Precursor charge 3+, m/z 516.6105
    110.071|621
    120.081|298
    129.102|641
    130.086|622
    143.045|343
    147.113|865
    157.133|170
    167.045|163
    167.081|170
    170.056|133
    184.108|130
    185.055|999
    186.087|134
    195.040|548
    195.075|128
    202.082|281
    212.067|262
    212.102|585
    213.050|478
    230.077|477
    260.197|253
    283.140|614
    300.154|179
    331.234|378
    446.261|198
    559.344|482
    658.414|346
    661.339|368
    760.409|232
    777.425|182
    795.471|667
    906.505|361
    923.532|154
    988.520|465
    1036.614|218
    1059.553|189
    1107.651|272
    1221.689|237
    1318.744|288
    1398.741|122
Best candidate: DNPNALQHVLDALK (99%)
Modifications: none
Elemental formula: C67H110N20O22
Theoretical neutral mass: 1546.8104 Da
Explained intensity: 71%
Backbone bonds with an ion: 12 of 13
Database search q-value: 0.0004
Interpreted peaks:
ion	m/z
immonium H	110.07
y1-H2O+	129.10
y1-NH3+	130.09
y1+	147.11
NP-CO internal	184.11
NA internal	186.09
a2+	202.08
b2-H2O+	212.07
NP internal	212.10
b2-NH3+	213.05
b2+	230.08
y2+	260.20
PNA internal	283.14
LDA internal	300.15
y3+	331.23
y4+	446.26
y5+	559.34
y6+	658.41
PNALQH internal	661.34
y7+	795.47
y8-NH3+	906.51
y8+	923.53
y9+	1036.61
y10+	1107.65
y11+	1221.69
y12+	1318.74

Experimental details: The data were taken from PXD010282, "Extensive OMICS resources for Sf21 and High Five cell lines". The study's record names Spodoptera frugiperda and Trichoplusia ni. Sample conditions: strain: Sf21; material: cells; extract: tryptic peptides, high pH reversed-phase prefractionated; method: MaxQuant Andromeda peak list, HCD FTMS. The peptides result from digestion with trypsin. Charge deconvolution was applied to those fragments whose charge was readable.